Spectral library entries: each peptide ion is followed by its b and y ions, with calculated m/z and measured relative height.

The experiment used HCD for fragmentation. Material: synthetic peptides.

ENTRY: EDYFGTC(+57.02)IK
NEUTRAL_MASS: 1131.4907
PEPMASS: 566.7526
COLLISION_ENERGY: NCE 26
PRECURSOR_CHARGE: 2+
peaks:
1003.455 <3%> (y8)
888.428 <19%> (y7)
873.308 <1%> (b7)
725.365 <49%> (y6)
612.230 <1%> (b5)
578.297 <100%> (y5)
555.209 <1%> (b4)
521.275 <11%> (y4)
502.231 <1%> (y8++)
444.718 <6%> (y7++)
420.228 <8%> (y3)
408.140 <9%> (b3)
363.186 <6%> (y6++)
260.197 <3%> (y2)
245.077 <19%> (b2)
147.113 <6%> (y1)

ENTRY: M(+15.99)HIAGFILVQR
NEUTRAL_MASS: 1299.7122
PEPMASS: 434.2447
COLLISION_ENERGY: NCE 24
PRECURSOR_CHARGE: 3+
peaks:
899.481 <6%> (b8)
786.397 <33%> (b7)
673.313 <72%> (b6)
628.414 <12%> (y5)
526.244 <17%> (b5)
515.330 <100%> (y4)
469.223 <4%> (b4)
450.244 <3%> (b8++)
402.246 <79%> (y3)
398.186 <6%> (b3)
337.160 <3%> (b6++)
303.178 <28%> (y2)
285.102 <5%> (b2)
258.169 <12%> (y4++)
201.627 <4%> (y3++)
175.119 <7%> (y1)

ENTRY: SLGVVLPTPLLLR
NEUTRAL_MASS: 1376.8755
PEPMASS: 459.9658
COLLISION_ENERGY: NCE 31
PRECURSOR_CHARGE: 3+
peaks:
922.608 <6%> (y8)
809.524 <24%> (y7)
611.424 <37%> (y5)
514.371 <29%> (y4)
401.287 <22%> (y3)
357.213 <7%> (b4)
306.216 <13%> (y5++)
288.203 <10%> (y2)
258.145 <32%> (b3)
201.123 <100%> (b2)
175.119 <40%> (y1)

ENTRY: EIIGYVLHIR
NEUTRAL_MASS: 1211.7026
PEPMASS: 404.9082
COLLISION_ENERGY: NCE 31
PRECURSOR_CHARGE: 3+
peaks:
857.499 <39%> (y7)
800.478 <10%> (y6)
637.414 <65%> (y5)
538.346 <100%> (y4)
485.795 <7%> (y8++)
429.253 <53%> (y7++)
425.262 <62%> (y3)
400.742 <16%> (y6++)
319.211 <28%> (y5++)
288.203 <18%> (y2)
269.677 <15%> (y4++)
243.134 <6%> (b2)
213.135 <12%> (y3++)
175.119 <18%> (y1)

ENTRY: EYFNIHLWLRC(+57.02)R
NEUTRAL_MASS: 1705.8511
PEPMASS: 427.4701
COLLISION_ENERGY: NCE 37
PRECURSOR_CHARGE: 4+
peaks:
903.498 <4%> (y6)
790.414 <11%> (y5)
634.346 <45%> (y9++)
604.335 <3%> (y4)
577.324 <32%> (y8++)
520.782 <100%> (y7++)
452.253 <74%> (y6++)
395.711 <18%> (y5++)
347.524 <25%> (y7+++)
335.150 <4%> (y2)
175.119 <19%> (y1)

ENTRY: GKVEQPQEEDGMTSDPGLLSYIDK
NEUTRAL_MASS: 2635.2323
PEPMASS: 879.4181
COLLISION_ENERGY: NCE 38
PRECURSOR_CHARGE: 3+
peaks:
1328.579 <7%> (b12)
1207.620 <9%> (y11)
1197.538 <15%> (b11)
1120.589 <11%> (y10)
1025.490 <7%> (b9)
1005.562 <100%> (y9)
908.509 <36%> (y8)
896.447 <10%> (b8)
851.487 <13%> (y7)
767.405 <8%> (b7)
738.403 <50%> (y6)
625.319 <59%> (y5)
542.293 <28%> (b5)
538.287 <39%> (y4)
503.284 <19%> (y9++)
414.235 <18%> (b4)
375.224 <35%> (y3)
285.192 <17%> (b3)
262.140 <73%> (y2)
186.124 <34%> (b2)
147.113 <29%> (y1)

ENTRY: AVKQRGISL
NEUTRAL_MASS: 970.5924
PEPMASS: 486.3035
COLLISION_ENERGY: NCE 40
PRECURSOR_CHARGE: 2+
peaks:
900.562 <5%> (y8)
840.505 <2%> (b8)
801.494 <100%> (y7)
753.473 <6%> (b7)
673.399 <61%> (y6)
640.389 <8%> (b6)
583.367 <20%> (b5)
545.341 <15%> (y5)
450.785 <4%> (y8++)
427.266 <7%> (b4)
420.756 <1%> (b8++)
401.251 <19%> (y7++)
389.239 <1%> (y4)
377.240 <1%> (b7++)
320.698 <3%> (b6++)
292.187 <5%> (b5++)
219.134 <23%> (y2)
171.113 <12%> (b2)
132.102 <16%> (y1)

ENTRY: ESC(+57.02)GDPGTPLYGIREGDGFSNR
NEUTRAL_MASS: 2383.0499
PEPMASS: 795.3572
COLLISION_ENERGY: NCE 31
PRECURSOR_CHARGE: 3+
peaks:
1084.495 <3%> (y20++)
1004.480 <6%> (y19++)
975.969 <3%> (y18++)
918.455 <100%> (y17++)
869.929 <8%> (y16++)
841.418 <4%> (y15++)
790.894 <32%> (y14++)
752.348 <1%> (b14++)
752.332 <1%> (y7)
685.826 <3%> (y12++)
604.294 <4%> (y11++)
580.284 <11%> (y5)
549.161 <2%> (b5)
519.242 <1%> (y9++)
377.113 <1%> (b3)
217.082 <1%> (b2)
175.119 <4%> (y1)

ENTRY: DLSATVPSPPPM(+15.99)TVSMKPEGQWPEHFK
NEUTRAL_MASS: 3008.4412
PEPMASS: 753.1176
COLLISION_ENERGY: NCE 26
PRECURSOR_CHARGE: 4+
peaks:
1254.590 <11%> (y10)
1212.080 <8%> (y21++)
1120.037 <15%> (y19++)
1071.511 <21%> (y18++)
1022.985 <17%> (y17++)
991.484 <13%> (b19++)
800.882 <8%> (y13++)
747.027 <100%> (y19+++)
714.676 <21%> (y18+++)
682.326 <14%> (y17+++)
657.336 <10%> (y5)
627.799 <5%> (y10++)
587.304 <13%> (b6)
488.235 <9%> (b5)
431.240 <5%> (y3)
387.187 <5%> (b4)
316.150 <12%> (b3)
294.181 <7%> (y2)
229.118 <23%> (b2)
147.113 <21%> (y1)

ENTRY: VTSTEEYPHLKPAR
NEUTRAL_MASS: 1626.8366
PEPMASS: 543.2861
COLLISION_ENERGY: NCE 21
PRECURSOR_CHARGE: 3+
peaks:
818.500 <1%> (y7)
810.352 <1%> (b7)
764.891 <24%> (y13++)
714.367 <100%> (y12++)
670.852 <13%> (y11++)
647.288 <1%> (b6)
620.328 <10%> (y10++)
584.388 <1%> (y5)
579.277 <1%> (b10++)
555.806 <7%> (y9++)
522.735 <1%> (b9++)
518.246 <1%> (b5)
491.285 <4%> (y8++)
471.304 <1%> (y4)
409.753 <2%> (y7++)
389.203 <1%> (b4)
361.227 <1%> (y6++)
343.209 <1%> (y3)
292.698 <1%> (y5++)
288.155 <1%> (b3)
236.156 <1%> (y4++)
201.123 <19%> (b2)
175.119 <1%> (y1)

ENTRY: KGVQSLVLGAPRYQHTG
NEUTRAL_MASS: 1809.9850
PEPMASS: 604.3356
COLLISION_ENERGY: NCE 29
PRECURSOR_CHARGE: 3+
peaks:
1198.633 <6%> (y11)
1099.564 <15%> (y10)
986.480 <27%> (y9)
953.578 <4%> (b10)
929.459 <3%> (y8)
882.541 <7%> (b9)
858.422 <21%> (y7)
841.952 <16%> (y16++)
825.519 <5%> (b8)
817.960 <46%> (b15++)
763.907 <9%> (y14++)
749.430 <100%> (b14++)
712.435 <27%> (b7)
699.878 <10%> (y13++)
685.401 <5%> (b13++)
613.367 <17%> (b6)
599.820 <7%> (y11++)
550.286 <8%> (y10++)
500.283 <5%> (b5)
493.744 <6%> (y9++)
465.233 <2%> (y8++)
441.774 <6%> (b9++)
429.714 <6%> (y7++)
413.263 <3%> (b8++)
314.146 <9%> (y3)
285.192 <9%> (b3)
186.124 <4%> (b2)
177.087 <40%> (y2)

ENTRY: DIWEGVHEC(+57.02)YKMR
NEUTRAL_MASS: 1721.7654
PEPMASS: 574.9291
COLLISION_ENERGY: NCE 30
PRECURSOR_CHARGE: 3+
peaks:
1179.540 <4%> (y9)
1023.450 <13%> (y7)
886.391 <12%> (y6)
757.348 <8%> (y5)
747.834 <100%> (y11++)
654.795 <32%> (y10++)
597.318 <3%> (y4)
590.273 <41%> (y9++)
561.763 <5%> (y8++)
512.229 <22%> (y7++)
434.254 <2%> (y3)
415.198 <2%> (b3)
306.159 <2%> (y2)
229.118 <8%> (b2)
175.119 <6%> (y1)

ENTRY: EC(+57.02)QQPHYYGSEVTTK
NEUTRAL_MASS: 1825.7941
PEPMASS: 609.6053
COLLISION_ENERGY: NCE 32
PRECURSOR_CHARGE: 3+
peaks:
1281.611 <18%> (y11)
1184.558 <12%> (y10)
1047.499 <66%> (y9)
884.436 <46%> (y8)
849.383 <9%> (y14++)
769.368 <11%> (y13++)
721.373 <45%> (y7)
705.338 <6%> (y12++)
664.351 <12%> (y6)
641.309 <100%> (y11++)
592.783 <59%> (y10++)
577.319 <4%> (y5)
448.277 <15%> (y4)
349.208 <28%> (y3)
290.081 <6%> (b2)
248.160 <22%> (y2)
147.113 <26%> (y1)